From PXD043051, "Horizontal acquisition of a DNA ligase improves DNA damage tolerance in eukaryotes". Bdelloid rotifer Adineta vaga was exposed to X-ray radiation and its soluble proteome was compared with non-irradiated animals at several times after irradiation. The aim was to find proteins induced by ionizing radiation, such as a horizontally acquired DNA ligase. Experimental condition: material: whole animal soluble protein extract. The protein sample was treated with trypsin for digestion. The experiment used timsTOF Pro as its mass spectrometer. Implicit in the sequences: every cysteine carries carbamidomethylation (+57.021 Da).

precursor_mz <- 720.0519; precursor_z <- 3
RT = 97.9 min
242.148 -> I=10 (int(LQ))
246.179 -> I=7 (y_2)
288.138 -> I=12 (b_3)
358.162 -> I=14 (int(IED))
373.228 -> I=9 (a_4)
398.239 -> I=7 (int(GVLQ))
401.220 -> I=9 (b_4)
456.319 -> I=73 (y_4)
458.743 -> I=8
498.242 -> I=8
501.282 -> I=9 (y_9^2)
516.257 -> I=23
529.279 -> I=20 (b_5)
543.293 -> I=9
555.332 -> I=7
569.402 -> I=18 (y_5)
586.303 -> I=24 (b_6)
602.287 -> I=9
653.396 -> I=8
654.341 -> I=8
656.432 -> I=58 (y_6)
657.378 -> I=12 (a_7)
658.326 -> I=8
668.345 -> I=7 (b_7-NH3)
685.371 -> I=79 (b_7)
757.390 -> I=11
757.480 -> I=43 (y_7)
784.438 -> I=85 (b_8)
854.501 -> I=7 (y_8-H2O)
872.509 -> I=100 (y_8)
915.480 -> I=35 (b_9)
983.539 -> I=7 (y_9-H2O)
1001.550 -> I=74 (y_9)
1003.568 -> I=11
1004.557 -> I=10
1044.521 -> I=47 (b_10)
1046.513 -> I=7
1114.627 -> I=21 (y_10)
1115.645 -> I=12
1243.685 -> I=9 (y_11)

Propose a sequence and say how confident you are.
MGVLQGVVMEIEDTSLPLVK
Estimated probability: 99%